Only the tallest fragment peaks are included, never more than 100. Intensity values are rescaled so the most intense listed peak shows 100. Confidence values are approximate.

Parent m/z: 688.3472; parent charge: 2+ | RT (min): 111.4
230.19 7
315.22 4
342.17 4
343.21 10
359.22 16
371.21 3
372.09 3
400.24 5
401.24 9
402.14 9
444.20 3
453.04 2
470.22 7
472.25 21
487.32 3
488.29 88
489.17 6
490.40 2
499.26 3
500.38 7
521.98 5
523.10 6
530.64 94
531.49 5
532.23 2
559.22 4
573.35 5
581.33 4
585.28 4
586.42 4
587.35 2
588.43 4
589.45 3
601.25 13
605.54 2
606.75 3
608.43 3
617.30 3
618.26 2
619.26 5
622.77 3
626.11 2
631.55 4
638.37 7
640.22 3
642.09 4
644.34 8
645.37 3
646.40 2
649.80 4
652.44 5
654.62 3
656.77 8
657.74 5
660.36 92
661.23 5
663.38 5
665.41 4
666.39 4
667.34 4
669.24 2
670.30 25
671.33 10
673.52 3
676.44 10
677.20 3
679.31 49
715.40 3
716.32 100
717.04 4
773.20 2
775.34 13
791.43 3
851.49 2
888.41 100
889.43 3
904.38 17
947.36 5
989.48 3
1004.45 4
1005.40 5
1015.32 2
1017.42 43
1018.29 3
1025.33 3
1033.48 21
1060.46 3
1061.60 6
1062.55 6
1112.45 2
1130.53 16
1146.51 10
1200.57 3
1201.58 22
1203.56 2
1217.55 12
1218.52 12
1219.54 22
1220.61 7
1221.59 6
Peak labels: 888.41 -> b6 | 716.32 -> b4 | 660.36 -> y6 | 488.29 -> y4 | 679.31 -> parent-H2O^2+ | 1017.42 -> b7 | 1201.58 -> b9 | 1033.48 -> y9 | 472.25 -> b2 | 904.38 -> y8 | 359.22 -> y3 | 1130.53 -> b8 | 775.34 -> y7 | 601.25 -> b3 | 343.21 -> b1 | 470.22 -> y4-H2O | 489.17 -> y4 iso1 | 661.23 -> y6 iso1 | 573.35 -> a3 | 315.22 -> a1 | 585.28 -> y5-H2O | 342.17 -> y3-NH3 | 1018.29 -> b7 iso1 | 989.48 -> a7 | 889.43 -> b6 iso1 | 1112.45 -> b8-H2O
Best candidate: (tmt)-LEEDGDELAR
Probability: 99%
Molecular formula: C54[13C]4H95N14[15N]O23
Monoisotopic mass: 1374.6830 Da
Precursor mass error: -2.3 ppm
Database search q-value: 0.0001
Protein: Oxygen-dependent coproporphyrinogen-III oxidase, mitochondrial (Cpox, Q3B7D0)
Protein positions: 105-114
Organism: Rattus norvegicus
Residues the ladder does not order: G5-D6

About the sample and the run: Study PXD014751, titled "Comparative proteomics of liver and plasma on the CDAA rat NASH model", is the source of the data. The sample is from Rattus norvegicus. Protein cleavage by trypsin. Precursors were fragmented using CID; instrument: Orbitrap Fusion Lumos. Fragment tolerance: 0.5 m/z.